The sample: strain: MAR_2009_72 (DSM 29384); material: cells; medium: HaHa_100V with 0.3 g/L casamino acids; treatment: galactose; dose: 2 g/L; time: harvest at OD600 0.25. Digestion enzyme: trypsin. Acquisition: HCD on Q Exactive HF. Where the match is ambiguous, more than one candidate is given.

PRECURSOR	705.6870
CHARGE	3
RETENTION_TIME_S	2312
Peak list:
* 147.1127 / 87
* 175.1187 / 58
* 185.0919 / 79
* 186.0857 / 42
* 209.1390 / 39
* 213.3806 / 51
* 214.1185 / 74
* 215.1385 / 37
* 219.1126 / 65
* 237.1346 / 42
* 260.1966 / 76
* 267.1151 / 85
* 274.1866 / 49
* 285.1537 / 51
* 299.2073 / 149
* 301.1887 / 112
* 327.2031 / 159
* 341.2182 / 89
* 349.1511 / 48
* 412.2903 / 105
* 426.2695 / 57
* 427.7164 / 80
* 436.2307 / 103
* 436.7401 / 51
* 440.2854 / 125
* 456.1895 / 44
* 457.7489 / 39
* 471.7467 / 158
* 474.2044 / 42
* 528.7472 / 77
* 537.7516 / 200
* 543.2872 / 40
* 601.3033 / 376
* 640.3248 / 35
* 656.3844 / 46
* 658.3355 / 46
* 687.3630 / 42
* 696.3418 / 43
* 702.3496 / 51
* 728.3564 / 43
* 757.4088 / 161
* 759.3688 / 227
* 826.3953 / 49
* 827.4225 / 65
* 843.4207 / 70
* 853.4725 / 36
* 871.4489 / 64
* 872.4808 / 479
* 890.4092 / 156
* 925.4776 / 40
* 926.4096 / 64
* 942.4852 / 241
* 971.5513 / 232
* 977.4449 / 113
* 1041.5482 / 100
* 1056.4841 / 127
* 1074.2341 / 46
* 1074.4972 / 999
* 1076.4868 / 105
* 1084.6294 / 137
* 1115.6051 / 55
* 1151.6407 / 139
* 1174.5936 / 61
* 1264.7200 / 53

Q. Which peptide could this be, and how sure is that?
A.
1. ITKEDAVNAVPSMGTPTGGNR - 99%

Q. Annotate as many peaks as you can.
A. {"175.1187": "y1", "185.0919": "internal PS", "186.0857": "internal NA", "215.1385": "b2", "285.1537": "internal AVN", "427.7164": "b8-NH3²⁺", "436.2307": "b8²⁺", "471.7467": "b9²⁺", "528.7472": "y11-H2O²⁺", "537.7516": "y11²⁺", "601.3033": "y6", "640.3248": "b6-H2O", "658.3355": "b6", "702.3496": "y7", "757.4088": "b7", "759.3688": "y8", "871.4489": "b8", "890.4092": "y9", "942.4852": "b9", "977.4449": "y10", "1041.5482": "b10", "1056.4841": "y11-H2O", "1074.4972": "y11"}
Probably co-isolated: VGGLIVPTREEIK [z=2] - y1 147.1127, b3 214.1185, y2 260.1966, b4 327.2031, b5 440.2854, y7 872.4808, y8 971.5513, y9 1084.6294, b11 1151.6407, b12 1264.7200